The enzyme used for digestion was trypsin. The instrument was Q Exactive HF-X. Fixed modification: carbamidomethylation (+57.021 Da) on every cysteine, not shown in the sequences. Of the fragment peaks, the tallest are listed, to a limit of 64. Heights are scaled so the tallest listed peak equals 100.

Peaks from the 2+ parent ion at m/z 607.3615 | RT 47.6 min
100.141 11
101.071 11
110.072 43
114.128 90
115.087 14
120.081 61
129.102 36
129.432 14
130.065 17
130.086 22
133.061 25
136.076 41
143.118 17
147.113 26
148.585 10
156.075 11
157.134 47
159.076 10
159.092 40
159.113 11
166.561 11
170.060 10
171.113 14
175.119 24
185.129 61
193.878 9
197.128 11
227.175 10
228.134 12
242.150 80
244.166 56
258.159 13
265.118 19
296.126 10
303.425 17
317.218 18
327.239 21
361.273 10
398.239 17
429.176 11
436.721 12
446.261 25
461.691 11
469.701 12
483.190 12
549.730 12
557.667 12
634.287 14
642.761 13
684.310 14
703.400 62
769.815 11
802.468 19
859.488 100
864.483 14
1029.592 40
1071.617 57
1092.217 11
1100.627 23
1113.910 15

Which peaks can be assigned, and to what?
147.113 → y1+ +K
317.218 → y3+ +GL
446.261 → y4+ +E
703.400 → y7+ +GTV
802.468 → y8+ +V
859.488 → y9+ +G
1029.592 → y11+ +GL
1100.627 → y12+ +A
185.129 → b2+ +IA
242.150 → b3+ +G
129.102 → y1-H2O+
130.086 → y1-NH3+
157.134 → a2+
228.134 → GLG internal

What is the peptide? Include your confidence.
IAGLGVGTVEGLK
Chance of being right: 0.99

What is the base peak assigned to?
m/z 859.488 is due to y9+, that is, the last 9 residues (GVGTVEGLK), charge 1+.

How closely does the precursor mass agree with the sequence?
The mass error is +0.5 ppm, as the calculated m/z is 607.3612.

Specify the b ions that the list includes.
b2 and b3.

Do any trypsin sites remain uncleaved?
None present.